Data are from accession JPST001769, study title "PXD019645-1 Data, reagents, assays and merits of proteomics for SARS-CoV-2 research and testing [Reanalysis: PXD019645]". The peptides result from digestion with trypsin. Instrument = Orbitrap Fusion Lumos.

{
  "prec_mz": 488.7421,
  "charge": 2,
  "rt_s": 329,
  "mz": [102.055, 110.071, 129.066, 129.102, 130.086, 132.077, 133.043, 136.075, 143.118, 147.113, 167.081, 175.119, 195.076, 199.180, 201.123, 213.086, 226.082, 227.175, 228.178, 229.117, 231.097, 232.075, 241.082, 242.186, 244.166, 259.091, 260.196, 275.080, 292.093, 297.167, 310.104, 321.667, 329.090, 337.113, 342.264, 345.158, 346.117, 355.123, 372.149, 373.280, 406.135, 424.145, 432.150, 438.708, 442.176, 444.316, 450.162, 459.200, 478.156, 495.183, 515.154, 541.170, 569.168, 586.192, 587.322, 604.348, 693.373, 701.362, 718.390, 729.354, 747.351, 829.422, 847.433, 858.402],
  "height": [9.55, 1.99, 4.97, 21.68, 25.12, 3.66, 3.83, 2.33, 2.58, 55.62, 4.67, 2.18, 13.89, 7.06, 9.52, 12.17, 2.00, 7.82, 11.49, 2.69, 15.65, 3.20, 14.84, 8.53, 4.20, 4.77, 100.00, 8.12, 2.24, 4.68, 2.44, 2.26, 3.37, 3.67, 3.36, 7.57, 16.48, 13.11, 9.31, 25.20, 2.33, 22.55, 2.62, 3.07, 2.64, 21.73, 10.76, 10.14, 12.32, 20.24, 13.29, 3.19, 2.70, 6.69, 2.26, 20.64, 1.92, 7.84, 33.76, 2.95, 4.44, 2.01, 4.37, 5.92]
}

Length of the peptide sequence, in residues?
Length: 8 residues.

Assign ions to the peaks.
147.113 → y1+
260.196 → y2+
373.280 → y3+
444.316 → y4+
604.348 → y5+
718.390 → y6+
847.433 → y7+
259.091 → b2+
129.102 → y1-H2O+
130.086 → y1-NH3+
242.186 → y2-H2O+
587.322 → y5-NH3+
701.362 → y6-NH3+
829.422 → y7-H2O+
241.082 → b2-H2O+
355.123 → b3-H2O+
515.154 → b4-H2O+
586.192 → b5-H2O+
102.055 → a1+
231.097 → a2+
199.180 → int. IL-CO
227.175 → int. IL
232.075 → int. C[Carbamidomethyl]A
275.080 → int. NC[Carbamidomethyl]
345.158 → int. C[Carbamidomethyl]AI
346.117 → int. NC[Carbamidomethyl]A
459.200 → int. NC[Carbamidomethyl]AI
133.043 → imm(C(cam))

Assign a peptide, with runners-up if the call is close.
EENC[Carbamidomethyl]AILK
Match confidence: 0.99
Not ruled out: none close

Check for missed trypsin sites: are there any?
Missed cleavages: none.

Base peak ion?
m/z 260.196: y2+, the last 2 residues (LK), charge 1+.

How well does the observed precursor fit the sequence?
+0.1 ppm, based on a calculated m/z of 488.7420.